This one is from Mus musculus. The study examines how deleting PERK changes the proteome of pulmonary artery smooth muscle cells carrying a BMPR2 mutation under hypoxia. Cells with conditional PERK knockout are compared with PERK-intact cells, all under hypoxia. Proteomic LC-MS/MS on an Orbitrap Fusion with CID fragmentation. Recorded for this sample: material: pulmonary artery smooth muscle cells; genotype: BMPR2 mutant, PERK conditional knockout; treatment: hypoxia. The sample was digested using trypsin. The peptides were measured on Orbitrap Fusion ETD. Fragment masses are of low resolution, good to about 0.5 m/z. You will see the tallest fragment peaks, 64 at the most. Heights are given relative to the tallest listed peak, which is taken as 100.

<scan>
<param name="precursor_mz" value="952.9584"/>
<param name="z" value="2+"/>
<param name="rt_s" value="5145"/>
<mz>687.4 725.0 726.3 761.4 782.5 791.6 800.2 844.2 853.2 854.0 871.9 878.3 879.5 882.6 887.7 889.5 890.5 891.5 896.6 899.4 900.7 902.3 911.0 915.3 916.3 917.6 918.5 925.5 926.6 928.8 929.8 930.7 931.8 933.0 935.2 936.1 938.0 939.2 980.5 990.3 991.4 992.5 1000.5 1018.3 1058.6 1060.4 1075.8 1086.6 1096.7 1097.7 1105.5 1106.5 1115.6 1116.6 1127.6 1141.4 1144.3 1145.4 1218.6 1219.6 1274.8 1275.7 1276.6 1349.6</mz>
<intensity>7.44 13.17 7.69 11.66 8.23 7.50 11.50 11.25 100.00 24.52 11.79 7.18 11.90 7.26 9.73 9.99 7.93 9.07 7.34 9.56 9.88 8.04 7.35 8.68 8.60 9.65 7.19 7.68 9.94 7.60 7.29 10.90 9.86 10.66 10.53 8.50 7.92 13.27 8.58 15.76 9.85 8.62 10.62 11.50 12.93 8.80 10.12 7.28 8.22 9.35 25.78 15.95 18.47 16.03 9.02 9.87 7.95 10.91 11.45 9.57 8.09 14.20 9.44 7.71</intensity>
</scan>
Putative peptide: LSPEEMLDTQWELWK [0.99]
Chemical formula: C87H129N19O27S | Calculated mass: 1903.9026 Da | Cleavages seen: 8 of 14 | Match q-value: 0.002 | Source protein: Cathepsin K (Ctsk, P55097) | Species: Mus musculus | Specificity: one end was not made by the enzyme
Ion assignments: [(761.4, "y5"), (889.5, "y6"), (990.3, "y7"), (1105.5, "y8"), (1218.6, "y9"), (1349.6, "y10"), (853.2, "y13++"), (896.6, "y14++"), (687.4, "b6"), (915.3, "b8"), (991.4, "y7 isotope"), (1106.5, "y8 isotope"), (1219.6, "y9 isotope")]